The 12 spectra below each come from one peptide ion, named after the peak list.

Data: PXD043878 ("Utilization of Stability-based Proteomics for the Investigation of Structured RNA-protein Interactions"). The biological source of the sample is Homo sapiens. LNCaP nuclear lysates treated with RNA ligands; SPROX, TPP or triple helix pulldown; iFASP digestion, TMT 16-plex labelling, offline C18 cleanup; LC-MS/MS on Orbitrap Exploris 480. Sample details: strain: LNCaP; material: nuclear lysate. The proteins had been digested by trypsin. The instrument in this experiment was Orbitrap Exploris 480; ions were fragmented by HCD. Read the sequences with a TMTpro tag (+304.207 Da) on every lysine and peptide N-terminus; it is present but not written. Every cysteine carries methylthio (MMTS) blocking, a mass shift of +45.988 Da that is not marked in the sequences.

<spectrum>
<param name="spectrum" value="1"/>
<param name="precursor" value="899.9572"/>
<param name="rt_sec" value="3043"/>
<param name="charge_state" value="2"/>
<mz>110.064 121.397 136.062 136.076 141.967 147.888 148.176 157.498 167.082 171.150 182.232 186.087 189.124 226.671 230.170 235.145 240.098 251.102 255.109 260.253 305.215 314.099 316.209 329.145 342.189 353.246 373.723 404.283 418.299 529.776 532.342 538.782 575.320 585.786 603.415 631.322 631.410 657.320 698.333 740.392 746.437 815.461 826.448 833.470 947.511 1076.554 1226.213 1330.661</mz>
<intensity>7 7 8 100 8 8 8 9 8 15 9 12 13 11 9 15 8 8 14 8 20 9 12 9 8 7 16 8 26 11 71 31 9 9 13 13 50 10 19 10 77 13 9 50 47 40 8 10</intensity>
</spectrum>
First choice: LNVDSNEQGSYVVA (0.99)
Fragment matches:
* 136.076 = imm(Y)
* 186.087 = int. QG
* 189.124 = y2
* 251.102 = int. SY
* 305.215 = intact tag
* 329.145 = int. NVD
* 418.299 = b1
* 532.342 = b2
* 603.415 = a3
* 631.410 = b3
* 746.437 = b4
* 815.461 = b5-H2O
* 833.470 = b5
* 947.511 = b6
* 1076.554 = b7
* 1330.661 = b10-H2O

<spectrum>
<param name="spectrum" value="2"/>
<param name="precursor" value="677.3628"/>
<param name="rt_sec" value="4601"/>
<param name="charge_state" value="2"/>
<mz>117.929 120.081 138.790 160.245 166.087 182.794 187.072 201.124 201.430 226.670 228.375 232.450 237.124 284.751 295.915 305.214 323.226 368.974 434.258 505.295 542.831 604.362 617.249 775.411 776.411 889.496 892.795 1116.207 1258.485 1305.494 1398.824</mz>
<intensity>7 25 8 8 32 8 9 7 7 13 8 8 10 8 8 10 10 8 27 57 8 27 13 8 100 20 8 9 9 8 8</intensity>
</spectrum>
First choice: EAVGDLLDAF (0.99)
Fragment matches:
* 120.081 = imm(F)
* 166.087 = y1
* 187.072 = int. DA
* 237.124 = y2
* 305.214 = intact tag
* 434.258 = b1
* 505.295 = b2
* 604.362 = b3
* 776.411 = b5
* 889.496 = b6

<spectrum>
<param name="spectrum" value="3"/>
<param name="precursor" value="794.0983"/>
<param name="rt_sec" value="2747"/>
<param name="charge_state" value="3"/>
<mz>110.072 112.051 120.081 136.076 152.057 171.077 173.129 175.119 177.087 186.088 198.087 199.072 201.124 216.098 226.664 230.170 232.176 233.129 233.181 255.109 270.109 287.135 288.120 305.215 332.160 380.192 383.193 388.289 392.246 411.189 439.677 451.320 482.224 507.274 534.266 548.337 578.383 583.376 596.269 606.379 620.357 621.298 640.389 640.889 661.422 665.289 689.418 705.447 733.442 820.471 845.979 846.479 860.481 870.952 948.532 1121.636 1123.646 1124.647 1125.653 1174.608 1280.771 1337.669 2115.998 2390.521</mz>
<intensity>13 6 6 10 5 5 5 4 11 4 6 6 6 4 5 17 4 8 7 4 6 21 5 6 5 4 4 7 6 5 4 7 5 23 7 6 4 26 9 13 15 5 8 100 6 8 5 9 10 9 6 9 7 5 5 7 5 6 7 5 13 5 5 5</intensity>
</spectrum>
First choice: SDILKDPPSEANSIQSA (0.99)
Fragment matches:
* 173.129 = int. SI-CO
* 177.087 = y2
* 186.088 = int. AN
* 198.087 = int. QS-H2O
* 201.124 = int. SI
* 216.098 = int. QS
* 287.135 = y3-H2O
* 288.120 = y3-NH3
* 305.215 = intact tag
* 392.246 = b1
* 411.189 = int. PPSE
* 482.224 = int. PPSEA
* 507.274 = b2
* 548.337 = int. KD
* 583.376 = b5++
* 596.269 = int. PPSEAN
* 620.357 = b3
* 640.889 = b6++
* 661.422 = int. LKD
* 689.418 = b7++
* 705.447 = a4
* 733.442 = b4
* 845.979 = b10++
* 846.479 = b10++ M+1
* 1280.771 = b6

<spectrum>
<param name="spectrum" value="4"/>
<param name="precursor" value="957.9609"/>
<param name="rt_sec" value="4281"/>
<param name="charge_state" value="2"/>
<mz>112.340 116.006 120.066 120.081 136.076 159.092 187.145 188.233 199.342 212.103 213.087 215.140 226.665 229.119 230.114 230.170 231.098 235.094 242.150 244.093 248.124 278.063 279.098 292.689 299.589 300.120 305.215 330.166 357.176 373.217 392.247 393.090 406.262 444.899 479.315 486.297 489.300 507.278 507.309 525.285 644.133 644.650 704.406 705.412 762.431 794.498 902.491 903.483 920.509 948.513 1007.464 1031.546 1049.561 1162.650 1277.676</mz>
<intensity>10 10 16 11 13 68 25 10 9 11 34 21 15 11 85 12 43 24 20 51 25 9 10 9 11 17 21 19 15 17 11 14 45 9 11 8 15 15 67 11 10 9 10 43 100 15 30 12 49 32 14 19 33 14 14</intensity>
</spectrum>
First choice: TTPTGWTLDQCIQT (0.99)
Fragment matches:
* 120.066 = y1
* 159.092 = imm(W)
* 187.145 = int. TL-CO
* 215.140 = int. TL
* 229.119 = int. LD
* 230.114 = y2-H2O
* 231.098 = y2-NH3
* 242.150 = int. IQ
* 244.093 = int. DQ
* 248.124 = y2
* 278.063 = int. QC
* 305.215 = intact tag
* 330.166 = int. TLD
* 357.176 = int. LDQ
* 393.090 = int. DQC
* 406.262 = b1
* 479.315 = a2
* 489.300 = b2-H2O
* 507.309 = b2
* 705.412 = b4
* 762.431 = b5
* 948.513 = b6
* 1031.546 = b7-H2O
* 1049.561 = b7
* 1162.650 = b8
* 1277.676 = b9

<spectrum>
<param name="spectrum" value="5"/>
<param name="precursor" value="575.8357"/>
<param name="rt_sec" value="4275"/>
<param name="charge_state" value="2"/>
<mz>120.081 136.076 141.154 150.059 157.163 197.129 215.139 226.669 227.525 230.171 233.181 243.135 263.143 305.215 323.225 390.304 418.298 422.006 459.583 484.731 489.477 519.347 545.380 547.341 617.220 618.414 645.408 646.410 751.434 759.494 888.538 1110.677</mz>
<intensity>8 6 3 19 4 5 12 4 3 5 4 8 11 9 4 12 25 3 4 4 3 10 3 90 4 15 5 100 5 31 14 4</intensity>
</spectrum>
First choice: IEVIEIM (0.99)
Fragment matches:
* 150.059 = y1
* 215.139 = int. IE-CO
* 243.135 = int. IE
* 263.143 = y2
* 305.215 = intact tag
* 390.304 = a1
* 418.298 = b1
* 519.347 = a2
* 547.341 = b2
* 618.414 = a3
* 646.410 = b3
* 759.494 = b4
* 888.538 = b5

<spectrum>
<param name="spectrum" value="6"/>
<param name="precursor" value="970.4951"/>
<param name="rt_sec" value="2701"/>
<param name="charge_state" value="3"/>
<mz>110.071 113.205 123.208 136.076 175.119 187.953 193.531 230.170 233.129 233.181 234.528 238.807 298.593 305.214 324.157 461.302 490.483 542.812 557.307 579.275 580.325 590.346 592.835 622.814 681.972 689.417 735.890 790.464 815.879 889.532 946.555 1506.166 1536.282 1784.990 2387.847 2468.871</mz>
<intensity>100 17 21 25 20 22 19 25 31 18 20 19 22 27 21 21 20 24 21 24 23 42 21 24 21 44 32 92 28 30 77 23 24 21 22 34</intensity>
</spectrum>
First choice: GVEVTVGHEQEEGGKWPYAGTA (0.90)
Fragment matches:
* 110.071 = imm(H)
* 136.076 = imm(Y)
* 305.214 = intact tag
* 461.302 = b2
* 579.275 = y6
* 590.346 = b3
* 689.417 = b4
* 790.464 = b5
* 889.532 = b6
* 946.555 = b7

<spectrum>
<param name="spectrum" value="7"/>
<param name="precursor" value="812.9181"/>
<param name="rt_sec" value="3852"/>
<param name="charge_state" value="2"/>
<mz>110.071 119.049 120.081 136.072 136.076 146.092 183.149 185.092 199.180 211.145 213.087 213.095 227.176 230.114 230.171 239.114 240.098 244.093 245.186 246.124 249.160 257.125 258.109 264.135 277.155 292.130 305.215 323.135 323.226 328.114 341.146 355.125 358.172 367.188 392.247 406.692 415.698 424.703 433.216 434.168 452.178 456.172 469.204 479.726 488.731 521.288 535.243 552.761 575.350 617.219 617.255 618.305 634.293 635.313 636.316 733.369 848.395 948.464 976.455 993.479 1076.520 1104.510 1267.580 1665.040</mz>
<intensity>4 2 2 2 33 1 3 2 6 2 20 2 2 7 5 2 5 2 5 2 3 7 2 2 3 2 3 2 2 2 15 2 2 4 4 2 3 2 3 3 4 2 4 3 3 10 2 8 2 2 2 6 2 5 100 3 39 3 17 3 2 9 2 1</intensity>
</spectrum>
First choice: SEDPDQQYLIL (0.99)
Fragment matches:
* 136.076 = imm(Y)
* 185.092 = int. DP-CO
* 213.087 = int. DP
* 227.176 = y2-H2O
* 244.093 = int. DQ
* 245.186 = y2
* 249.160 = int. YL-CO
* 257.125 = int. QQ
* 264.135 = int. QY-CO
* 277.155 = int. YL
* 292.130 = int. QY
* 305.215 = intact tag
* 328.114 = int. DPD
* 341.146 = int. PDQ
* 392.247 = b1
* 456.172 = int. DPDQ
* 469.204 = int. PDQQ
* 521.288 = b2
* 618.305 = b3-H2O
* 636.316 = b3
* 733.369 = b4
* 848.395 = b5
* 948.464 = a6
* 976.455 = b6
* 1076.520 = a7
* 1104.510 = b7
* 1267.580 = b8

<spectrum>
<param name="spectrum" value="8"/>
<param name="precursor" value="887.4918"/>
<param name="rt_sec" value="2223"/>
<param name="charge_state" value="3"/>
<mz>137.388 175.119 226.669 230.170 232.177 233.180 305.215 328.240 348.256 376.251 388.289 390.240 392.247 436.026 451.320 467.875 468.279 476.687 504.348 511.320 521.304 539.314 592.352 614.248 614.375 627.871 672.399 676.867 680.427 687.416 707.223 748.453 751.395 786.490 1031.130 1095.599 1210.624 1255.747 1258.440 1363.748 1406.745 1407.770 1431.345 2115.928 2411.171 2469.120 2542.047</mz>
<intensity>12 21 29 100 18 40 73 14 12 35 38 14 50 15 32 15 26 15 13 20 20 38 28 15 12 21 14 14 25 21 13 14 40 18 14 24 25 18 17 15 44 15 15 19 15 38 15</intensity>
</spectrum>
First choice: SFPDKAPVN(deam)GTEQTQK (0.90)
Fragment matches:
* 305.215 = intact tag
* 392.247 = b1
* 451.320 = y1
* 511.320 = a2
* 521.304 = b2-H2O
* 539.314 = b2
* 592.352 = b5++
* 627.871 = b6++
* 680.427 = y3
* 751.395 = b4
* 1095.599 = y7
* 1210.624 = y8
* 1406.745 = y10

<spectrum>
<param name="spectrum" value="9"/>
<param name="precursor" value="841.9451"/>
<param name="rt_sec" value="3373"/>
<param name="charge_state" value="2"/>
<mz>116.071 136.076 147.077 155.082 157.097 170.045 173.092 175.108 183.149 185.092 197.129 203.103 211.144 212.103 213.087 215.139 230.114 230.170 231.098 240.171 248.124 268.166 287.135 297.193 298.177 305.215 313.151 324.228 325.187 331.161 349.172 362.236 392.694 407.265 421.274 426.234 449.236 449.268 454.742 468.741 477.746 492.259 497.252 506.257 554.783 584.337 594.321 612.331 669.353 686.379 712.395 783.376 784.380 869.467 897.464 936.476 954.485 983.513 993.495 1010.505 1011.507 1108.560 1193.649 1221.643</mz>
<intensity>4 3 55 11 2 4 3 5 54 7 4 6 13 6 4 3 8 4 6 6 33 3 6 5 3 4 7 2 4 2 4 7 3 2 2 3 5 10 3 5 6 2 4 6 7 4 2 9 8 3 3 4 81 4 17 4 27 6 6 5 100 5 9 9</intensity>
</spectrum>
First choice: GSYGDLGGPIITTQ (0.99)
Fragment matches:
* 136.076 = imm(Y)
* 147.077 = y1
* 155.082 = int. GP
* 175.108 = int. TT-CO
* 183.149 = int. PI-CO
* 185.092 = int. TT-H2O
* 197.129 = int. IT-H2O
* 203.103 = int. TT
* 211.144 = int. PI
* 212.103 = int. GGP
* 215.139 = int. IT
* 230.114 = y2-H2O
* 231.098 = y2-NH3
* 248.124 = y2
* 268.166 = int. GPI
* 305.215 = intact tag
* 324.228 = int. PII
* 325.187 = int. LGGP
* 331.161 = y3-H2O
* 349.172 = y3
* 362.236 = b1
* 421.274 = a2
* 449.268 = b2
* 584.337 = a3
* 594.321 = b3-H2O
* 612.331 = b3
* 669.353 = b4
* 712.395 = y7-NH3
* 784.380 = b5
* 869.467 = a6
* 897.464 = b6
* 936.476 = b7-H2O
* 954.485 = b7
* 983.513 = a8
* 993.495 = b8-H2O
* 1011.507 = b8
* 1108.560 = b9
* 1193.649 = a10
* 1221.643 = b10

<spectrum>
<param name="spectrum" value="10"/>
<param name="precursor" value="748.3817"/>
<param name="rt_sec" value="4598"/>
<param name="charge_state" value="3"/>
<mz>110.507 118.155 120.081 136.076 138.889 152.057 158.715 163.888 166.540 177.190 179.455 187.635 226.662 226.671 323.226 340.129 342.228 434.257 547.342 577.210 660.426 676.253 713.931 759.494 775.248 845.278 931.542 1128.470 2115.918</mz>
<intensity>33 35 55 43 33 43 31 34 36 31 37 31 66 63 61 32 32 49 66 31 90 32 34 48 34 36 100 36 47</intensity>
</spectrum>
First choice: EILVGDVGQTVDDPYATF (0.90)
Fragment matches:
* 120.081 = imm(F)
* 136.076 = imm(Y)
* 434.257 = b1
* 547.342 = b2
* 660.426 = b3
* 759.494 = b4
* 931.542 = b6

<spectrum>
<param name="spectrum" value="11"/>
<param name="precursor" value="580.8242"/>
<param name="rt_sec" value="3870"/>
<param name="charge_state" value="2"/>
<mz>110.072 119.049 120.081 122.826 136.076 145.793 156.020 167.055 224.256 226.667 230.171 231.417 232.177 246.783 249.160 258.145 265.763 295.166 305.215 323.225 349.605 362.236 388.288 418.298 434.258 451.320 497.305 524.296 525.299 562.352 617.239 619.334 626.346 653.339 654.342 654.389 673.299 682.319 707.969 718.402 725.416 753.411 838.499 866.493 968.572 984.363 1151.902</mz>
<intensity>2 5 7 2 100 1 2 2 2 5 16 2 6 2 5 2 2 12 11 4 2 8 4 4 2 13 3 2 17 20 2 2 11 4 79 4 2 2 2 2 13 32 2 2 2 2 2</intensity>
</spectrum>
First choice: GYEVIYL (0.90)
Fragment matches:
* 136.076 = imm(Y)
* 295.166 = y2
* 305.215 = intact tag
* 362.236 = b1
* 497.305 = a2
* 525.299 = b2
* 626.346 = a3
* 654.342 = b3
* 725.416 = a4
* 753.411 = b4
* 838.499 = a5
* 866.493 = b5

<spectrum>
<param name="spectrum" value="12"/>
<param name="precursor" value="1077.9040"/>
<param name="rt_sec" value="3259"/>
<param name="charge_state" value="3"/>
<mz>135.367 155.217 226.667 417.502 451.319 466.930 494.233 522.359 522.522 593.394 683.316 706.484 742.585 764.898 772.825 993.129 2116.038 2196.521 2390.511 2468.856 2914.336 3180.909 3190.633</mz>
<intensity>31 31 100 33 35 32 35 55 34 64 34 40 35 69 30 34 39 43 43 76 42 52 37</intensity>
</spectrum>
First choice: FKDDANNDPQWSEEQLIAAK (0.90)
Fragment matches:
* 451.319 = y1
* 522.359 = y2
* 593.394 = y3
* 706.484 = y4
* 764.898 = b8++